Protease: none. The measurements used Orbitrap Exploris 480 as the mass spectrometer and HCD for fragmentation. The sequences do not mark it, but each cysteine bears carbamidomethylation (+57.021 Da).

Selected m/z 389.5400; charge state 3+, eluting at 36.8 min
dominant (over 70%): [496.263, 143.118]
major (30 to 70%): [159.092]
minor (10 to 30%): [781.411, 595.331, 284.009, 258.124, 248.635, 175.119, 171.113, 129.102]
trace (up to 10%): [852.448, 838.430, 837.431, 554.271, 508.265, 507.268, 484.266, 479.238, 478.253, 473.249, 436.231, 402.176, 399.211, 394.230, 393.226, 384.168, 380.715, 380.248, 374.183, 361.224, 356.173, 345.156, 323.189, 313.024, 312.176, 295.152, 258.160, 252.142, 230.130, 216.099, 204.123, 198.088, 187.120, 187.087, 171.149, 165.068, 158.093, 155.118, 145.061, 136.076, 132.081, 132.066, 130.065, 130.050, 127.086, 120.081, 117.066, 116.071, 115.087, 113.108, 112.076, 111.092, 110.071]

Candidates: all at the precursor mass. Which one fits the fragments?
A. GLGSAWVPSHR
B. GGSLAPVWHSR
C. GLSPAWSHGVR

GLGSAWVPSHR (A).

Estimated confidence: 99%
Assignments:
* 496.263 = y4
* 143.118 = a2
* 159.092 = W immonium
* 595.331 = y5
* 175.119 = y1
* 171.113 = b2
* 248.635 = y4 2+
* 258.124 = int. AW
* 781.411 = y6
* 198.088 = int. GSA-H2O
* 399.211 = y3
* 479.238 = y4-NH3
* 402.176 = int. GSAW
* 312.176 = y2
* 110.071 = H immonium
* 478.253 = y4-H2O
* 230.130 = int. AW-CO
* 145.061 = int. GS
* 158.093 = y1-NH3
* 345.156 = int. SAW
* 295.152 = y2-NH3
* 216.099 = int. GSA
* 554.271 = b6-H2O
* 837.431 = b9-H2O
* 852.448 = y7
* 117.066 = int. GS-CO